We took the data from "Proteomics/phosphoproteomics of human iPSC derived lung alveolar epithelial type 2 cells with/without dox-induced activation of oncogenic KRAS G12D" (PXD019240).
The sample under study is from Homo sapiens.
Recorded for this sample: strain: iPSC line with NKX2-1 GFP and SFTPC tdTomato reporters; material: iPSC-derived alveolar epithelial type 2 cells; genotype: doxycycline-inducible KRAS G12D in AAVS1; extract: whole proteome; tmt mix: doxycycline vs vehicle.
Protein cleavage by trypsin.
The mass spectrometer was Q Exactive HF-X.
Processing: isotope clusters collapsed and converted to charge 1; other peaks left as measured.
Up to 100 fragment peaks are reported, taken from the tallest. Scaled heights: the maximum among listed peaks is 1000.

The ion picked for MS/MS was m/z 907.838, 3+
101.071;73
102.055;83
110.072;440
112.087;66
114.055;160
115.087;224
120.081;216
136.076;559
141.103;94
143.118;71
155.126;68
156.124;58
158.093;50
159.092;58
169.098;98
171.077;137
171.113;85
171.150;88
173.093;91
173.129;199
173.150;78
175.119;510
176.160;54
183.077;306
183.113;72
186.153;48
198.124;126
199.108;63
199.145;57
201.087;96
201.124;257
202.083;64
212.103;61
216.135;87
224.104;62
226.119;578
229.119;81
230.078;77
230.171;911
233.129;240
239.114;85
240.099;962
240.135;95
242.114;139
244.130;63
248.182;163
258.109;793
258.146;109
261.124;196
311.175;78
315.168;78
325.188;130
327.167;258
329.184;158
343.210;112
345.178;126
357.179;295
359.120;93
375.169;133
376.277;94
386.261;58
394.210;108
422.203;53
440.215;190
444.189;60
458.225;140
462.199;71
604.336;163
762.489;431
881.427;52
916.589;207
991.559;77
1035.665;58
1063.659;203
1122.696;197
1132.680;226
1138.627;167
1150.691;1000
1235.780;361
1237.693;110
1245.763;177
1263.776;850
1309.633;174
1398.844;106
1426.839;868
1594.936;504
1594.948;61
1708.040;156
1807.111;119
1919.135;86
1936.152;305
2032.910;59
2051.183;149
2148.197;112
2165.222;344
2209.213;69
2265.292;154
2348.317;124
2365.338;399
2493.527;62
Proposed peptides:
#1 (ac)-ASGVTVNDEVIK(tmt)VFNDMK(tmt)VR [99%]
Chemical formula: C114[13C]8H203N29[15N]2O36S
Explained intensity: 46%
From protein: Cofilin-2 (CFL2, Q9Y281)
Location: 2-21
Measured neutral mass: 2720.492 Da
Peaks accounted for: immonium E = 102.055; immonium R-NH3 = 112.087; b1 = 114.055; immonium F = 120.081; y1-NH3 = 158.093; a2 = 173.093; y1 = 175.119; b2-H2O = 183.077; b2 = 201.087; int. SGV-H2O = 226.119; tag ion = 230.171; b3-H2O = 240.099; int. GVT-H2O = 240.135; int. SGV = 244.130; b3 = 258.109; int. GVT = 258.146; int. TVN = 315.168; a4 = 329.184; int. SGVT = 345.178; b4 = 357.179; int. NDE = 359.120; b5-H2O = 440.215; b5 = 458.225; int. DMK(tmt) = 604.336; y4 = 762.489; y6 = 991.559; y7 = 1138.627; y8 = 1237.693; y9 = 1594.948; y10 = 1708.040; y11 = 1807.111; y12-NH3 = 1919.135; y12 = 1936.152; y13 = 2051.183; y14-NH3 = 2148.197; y14 = 2165.222; y16-NH3 = 2348.317; y16 = 2365.338